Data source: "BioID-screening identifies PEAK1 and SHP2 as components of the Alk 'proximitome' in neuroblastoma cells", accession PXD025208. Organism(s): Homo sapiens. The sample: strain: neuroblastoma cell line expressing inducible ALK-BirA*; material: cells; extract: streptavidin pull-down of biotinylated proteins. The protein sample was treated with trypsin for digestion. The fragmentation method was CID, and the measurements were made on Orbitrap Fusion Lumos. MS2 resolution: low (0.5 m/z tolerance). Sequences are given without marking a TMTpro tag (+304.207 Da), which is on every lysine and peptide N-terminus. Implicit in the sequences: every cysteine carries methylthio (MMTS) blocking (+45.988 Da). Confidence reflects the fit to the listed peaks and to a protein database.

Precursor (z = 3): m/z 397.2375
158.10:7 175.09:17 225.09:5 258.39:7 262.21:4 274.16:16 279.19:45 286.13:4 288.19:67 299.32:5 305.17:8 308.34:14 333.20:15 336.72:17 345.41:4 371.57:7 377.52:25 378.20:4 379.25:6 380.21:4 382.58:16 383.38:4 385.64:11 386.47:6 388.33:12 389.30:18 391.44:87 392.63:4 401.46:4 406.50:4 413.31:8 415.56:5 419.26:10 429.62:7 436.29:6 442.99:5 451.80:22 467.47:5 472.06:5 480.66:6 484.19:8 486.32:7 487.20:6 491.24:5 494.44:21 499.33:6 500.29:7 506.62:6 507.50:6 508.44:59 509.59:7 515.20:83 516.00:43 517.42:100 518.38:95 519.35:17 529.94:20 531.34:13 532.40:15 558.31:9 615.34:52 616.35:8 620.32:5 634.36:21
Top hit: NRPETIR
Probability correct: 0.99
Formula: C44[13C]7H89N15[15N]2O15; Precursor error: +0.6 ppm; Intensity explained: 34%; Cleavages seen: 6 of 6; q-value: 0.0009; Protein: Synemin (SYNM, O15061); Location: 511-517; Observed mass: 1188.691 Da
Assignments: 391.44 -> parent-H2O+++, 288.19 -> y2, 508.44 -> b6++, 615.34 -> y5, 451.80 -> b5++, 389.30 -> y3, 175.09 -> y1, 336.72 -> b3++, 308.34 -> y5++, 419.26 -> b1, 558.31 -> b2-NH3, 616.35 -> y5 13C, 158.10 -> y1-NH3